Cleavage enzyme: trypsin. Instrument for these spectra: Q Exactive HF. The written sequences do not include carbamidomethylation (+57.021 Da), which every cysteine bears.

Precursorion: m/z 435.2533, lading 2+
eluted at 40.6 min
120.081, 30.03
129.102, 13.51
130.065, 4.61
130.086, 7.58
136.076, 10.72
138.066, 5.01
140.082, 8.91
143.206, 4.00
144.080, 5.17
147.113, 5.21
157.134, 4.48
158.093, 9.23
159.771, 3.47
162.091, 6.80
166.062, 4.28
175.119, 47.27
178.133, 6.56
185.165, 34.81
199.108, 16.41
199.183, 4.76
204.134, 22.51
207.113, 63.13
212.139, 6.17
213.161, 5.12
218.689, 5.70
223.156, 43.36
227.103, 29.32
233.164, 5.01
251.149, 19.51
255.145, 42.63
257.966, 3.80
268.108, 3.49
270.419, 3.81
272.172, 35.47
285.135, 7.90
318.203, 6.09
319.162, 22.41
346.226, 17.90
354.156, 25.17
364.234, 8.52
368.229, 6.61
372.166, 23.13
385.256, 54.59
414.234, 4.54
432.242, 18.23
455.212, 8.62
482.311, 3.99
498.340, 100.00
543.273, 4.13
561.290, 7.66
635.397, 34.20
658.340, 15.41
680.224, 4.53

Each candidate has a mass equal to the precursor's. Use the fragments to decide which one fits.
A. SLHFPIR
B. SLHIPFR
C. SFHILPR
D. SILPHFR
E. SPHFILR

Candidate C. Matches (b and y ions) = 2 for A, 1 for B, 7 for C, 1 for D and 1 for E.

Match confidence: almost certain
Labelled peaks: 175.119: y1, 272.172: y2, 385.256: y3, 498.340: y4, 635.397: y5, 318.203: y5^2, 372.166: b3, 158.093: y1-17, 255.145: y2-17, 368.229: y3-17, 354.156: b3-18, 207.113: a2, 223.156: internal-HI-28, 251.149: internal-HI, 285.135: internal-FH, 364.234: internal-HIL, 120.081: imm. F